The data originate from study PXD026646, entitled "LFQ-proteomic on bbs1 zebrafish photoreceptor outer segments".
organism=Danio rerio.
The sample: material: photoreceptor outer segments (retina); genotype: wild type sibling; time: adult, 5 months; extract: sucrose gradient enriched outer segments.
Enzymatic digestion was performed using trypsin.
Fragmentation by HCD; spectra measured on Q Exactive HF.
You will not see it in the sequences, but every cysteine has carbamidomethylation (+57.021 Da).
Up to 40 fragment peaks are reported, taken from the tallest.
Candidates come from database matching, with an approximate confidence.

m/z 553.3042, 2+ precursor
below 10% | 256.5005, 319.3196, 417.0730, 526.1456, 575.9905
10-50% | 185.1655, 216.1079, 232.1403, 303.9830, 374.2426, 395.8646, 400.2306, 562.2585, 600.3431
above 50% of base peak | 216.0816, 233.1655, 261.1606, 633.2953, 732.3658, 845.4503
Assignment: FLIVAQSDGR
Estimated probability: 0.99
Elemental formula: C49H80N14O15; Monoisotopic mass: 1104.5928 Da; Precursor error: +1.0 ppm; Bond coverage: 5 of 9; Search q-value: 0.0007; Protein match: Fascin (fscn2b, B2LT50); Residues whose order the peaks leave open: F1-L2, Q6-D8, G9-R10
Matched peaks: 232.1403 = y2 | 233.1655 = a2 | 261.1606 = b2 | 374.2426 = b3 | 562.2585 = y5 | 633.2953 = y6 | 732.3658 = y7 | 845.4503 = y8